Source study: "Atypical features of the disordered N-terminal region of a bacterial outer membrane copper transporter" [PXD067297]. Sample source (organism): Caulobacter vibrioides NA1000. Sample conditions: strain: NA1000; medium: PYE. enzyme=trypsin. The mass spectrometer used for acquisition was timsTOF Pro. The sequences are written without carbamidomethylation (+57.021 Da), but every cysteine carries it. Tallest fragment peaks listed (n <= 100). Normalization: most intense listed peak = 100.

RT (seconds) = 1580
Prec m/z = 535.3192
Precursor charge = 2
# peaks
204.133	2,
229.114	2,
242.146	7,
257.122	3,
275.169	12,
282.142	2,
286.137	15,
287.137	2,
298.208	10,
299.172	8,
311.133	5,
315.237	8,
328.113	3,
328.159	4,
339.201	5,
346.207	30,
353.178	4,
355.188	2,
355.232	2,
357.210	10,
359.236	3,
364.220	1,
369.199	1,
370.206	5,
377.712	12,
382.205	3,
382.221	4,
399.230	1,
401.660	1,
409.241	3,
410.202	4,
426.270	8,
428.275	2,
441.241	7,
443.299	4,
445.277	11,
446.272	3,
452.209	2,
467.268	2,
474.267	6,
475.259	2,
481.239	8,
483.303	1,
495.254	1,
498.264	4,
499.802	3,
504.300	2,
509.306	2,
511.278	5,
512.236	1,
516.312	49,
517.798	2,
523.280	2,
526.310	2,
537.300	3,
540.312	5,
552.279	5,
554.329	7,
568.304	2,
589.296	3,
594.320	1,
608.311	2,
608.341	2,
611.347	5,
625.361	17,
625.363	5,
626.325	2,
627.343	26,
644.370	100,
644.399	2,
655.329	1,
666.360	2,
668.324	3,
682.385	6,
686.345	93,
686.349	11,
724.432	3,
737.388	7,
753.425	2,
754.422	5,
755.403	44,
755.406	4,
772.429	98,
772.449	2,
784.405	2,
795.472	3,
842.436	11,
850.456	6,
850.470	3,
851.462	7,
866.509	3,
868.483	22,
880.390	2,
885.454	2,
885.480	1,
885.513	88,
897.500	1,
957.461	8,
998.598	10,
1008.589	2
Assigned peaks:
204.133  y2+
275.169  y3+
346.207  y4+
445.277  y5+
516.312  y6+
644.370  y7+
772.429  y8+
885.513  y9+
998.598  y10+
499.802  y10++
298.208  b3+
426.270  b4+
554.329  b5+
625.363  b6+
724.432  b7+
795.472  b8+
866.509  b9+
627.343  y7-NH3+
755.406  y8-NH3+
868.483  y9-NH3+
409.241  b4-NH3+
537.300  b5-NH3+
608.341  b6-NH3+
526.310  precursor-H2O++
257.122  int QQ
299.172  int QAV
328.159  int QQA
355.232  int LLQ
370.206  int LQQ
441.241  int LQQA
Hits: {"ALLQQAVAAGK": "confident, 99%"}
Calculated monoisotopic mass: 1068.6291 Da
Precursor mass error: -4.9 ppm
Protein: TonB-dependent outer membrane receptor (CCNA_01034, A0A0H3C8G9)
Taxon: Caulobacter vibrioides
Termini: one end was not made by the enzyme
Residues the ladder does not order: G10-K11